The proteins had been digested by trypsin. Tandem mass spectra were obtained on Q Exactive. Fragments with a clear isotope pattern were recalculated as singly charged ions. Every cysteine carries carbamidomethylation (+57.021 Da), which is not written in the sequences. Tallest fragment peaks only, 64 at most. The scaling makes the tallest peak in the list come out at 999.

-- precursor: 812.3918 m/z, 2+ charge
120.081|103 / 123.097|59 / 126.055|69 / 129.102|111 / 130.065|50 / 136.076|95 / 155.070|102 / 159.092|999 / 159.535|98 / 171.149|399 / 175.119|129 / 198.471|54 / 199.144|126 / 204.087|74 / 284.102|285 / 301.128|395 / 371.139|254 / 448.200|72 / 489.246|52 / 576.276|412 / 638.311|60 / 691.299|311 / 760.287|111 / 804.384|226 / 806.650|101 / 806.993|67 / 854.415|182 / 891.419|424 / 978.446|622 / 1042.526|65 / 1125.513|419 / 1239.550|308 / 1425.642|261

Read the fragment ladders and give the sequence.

Precursor: m/z 812.3918; charge: 2+; neutral mass: 1622.769 Da.

From a start of water plus a proton (19.018), the y ions read from the C-terminal end:
y1 175.119: +156.101 = R
y(n) 489.246: +314.127 = tentatively Q + W, order unknown
y(n) 576.276: +87.030 = S
y(n) 691.299: +115.023 = D
y(n) 804.384: +113.085 = L/I
y(n) 891.419: +87.035 = S
y(n) 978.446: +87.027 = S
y(n) 1125.513: +147.067 = F
y(n) 1239.550: +114.037 = N
y(n) 1425.642: +186.092 = W
From the last y ion to the intact peptide (MH+): 198.13 = a mass that would fit V + V

Together the steps give {198.13}WNFSSLDS{314.127}R, with each open stretch written as its mass. L stands for leucine or isoleucine, which have the same mass.

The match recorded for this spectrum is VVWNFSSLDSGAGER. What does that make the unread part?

198.13: VV, 198.137 by calculation
314.127: GAGE, 314.123 by calculation
The peptide's calculated mass is 1622.769 Da.

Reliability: 99%
Assignments:
120.081 imm(F)
159.092 imm(W)
171.149 a2
175.119 y1
199.144 b2
301.128 internal WN
448.200 internal WNF
489.246 y5
576.276 y6
691.299 y7
804.384 y8
891.419 y9
978.446 y10
1125.513 y11
1239.550 y12
1425.642 y13